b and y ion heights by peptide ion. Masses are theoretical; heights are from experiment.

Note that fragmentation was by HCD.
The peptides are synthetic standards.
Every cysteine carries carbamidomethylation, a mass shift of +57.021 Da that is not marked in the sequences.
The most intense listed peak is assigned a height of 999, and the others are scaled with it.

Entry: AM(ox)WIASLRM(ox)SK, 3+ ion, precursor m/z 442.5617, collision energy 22
147.113 22 y1
219.080 149 b2
234.145 2 y2
369.202 12 y6^2
404.721 78 y7^2
405.159 18 b3
461.263 136 y8^2
518.243 3 b4
537.281 3 y4
554.303 999 y9^2
627.820 78 y10^2
737.397 13 y6
808.435 46 y7
921.519 6 y8

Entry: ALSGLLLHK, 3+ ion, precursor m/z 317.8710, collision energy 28
147.113 227 y1
185.128 259 b2
199.132 13 y3^2
255.674 50 y4^2
272.160 15 b3
284.172 999 y2
312.216 173 y5^2
329.182 42 b4
340.726 249 y6^2
384.242 355 y7^2
397.256 639 y3
440.784 13 y8^2
442.266 21 b5
510.340 947 y4
623.424 280 y5
680.445 452 y6
767.477 312 y7

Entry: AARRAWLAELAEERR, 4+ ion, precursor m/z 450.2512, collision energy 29
143.081 9 b2
166.114 303 y2^2
175.119 117 y1
228.146 53 b4^2
230.635 999 y3^2
263.664 16 b5^2
295.156 20 y4^2
325.174 10 y8^3
330.675 41 y5^2
331.220 30 y2
356.704 14 b6^2
362.868 12 y9^3
387.217 250 y6^2
413.246 32 b7^2
448.764 85 b8^2
451.738 141 y7^2
460.263 31 y3
487.257 439 y8^2
500.607 34 y12^3
513.286 538 b9^2
541.962 127 b14^3
543.799 204 y9^2
569.828 205 b10^2
589.305 27 y4
605.346 150 b11^2
636.838 57 y10^2
669.867 553 b12^2
734.389 128 b13^2

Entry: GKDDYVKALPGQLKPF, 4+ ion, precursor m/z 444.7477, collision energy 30
166.086 348 y1
186.124 128 b2
252.663 50 y4^2
263.139 999 y2
301.151 47 b3
316.692 16 y5^2
382.205 38 b11^3
391.234 241 y3
393.729 38 y7^2
403.706 22 b7^2
416.178 92 b4
439.224 177 b8^2
450.271 47 y8^2
495.766 669 b9^2
504.318 184 y4
530.956 16 y14^3
544.293 28 b10^2
572.803 76 b11^2
579.241 88 b5
632.377 37 y5
636.833 21 b12^2
689.398 62 y6
806.404 116 b7
877.441 50 b8
990.525 57 b9

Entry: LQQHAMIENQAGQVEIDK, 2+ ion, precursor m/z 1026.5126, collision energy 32
147.113 377 y1
242.150 584 b2
262.140 798 y2
370.208 365 b3
375.224 577 y3
504.266 710 y4
507.267 517 b4
533.261 106 b9^2
578.305 999 b5
597.290 222 b10^2
603.335 515 y5
615.802 26 y11^2
632.809 172 b11^2
661.320 94 b12^2
709.345 980 b6
725.349 151 b13^2
731.393 97 y6
774.883 92 b14^2
788.415 591 y7
822.429 578 b7
839.404 65 b15^2
841.912 314 y15^2
859.452 400 y8
905.941 81 y16^2
951.472 382 b8
953.460 77 b17^2
987.511 145 y9
1065.515 238 b9
1101.553 352 y10
1193.573 280 b10
1230.596 459 y11
1264.610 183 b11
1321.632 162 b12
1343.680 359 y12
1449.690 220 b13
1474.721 460 y13
1545.758 401 y14
1548.759 105 b14
1677.801 84 b15
1682.817 157 y15
1905.912 30 b17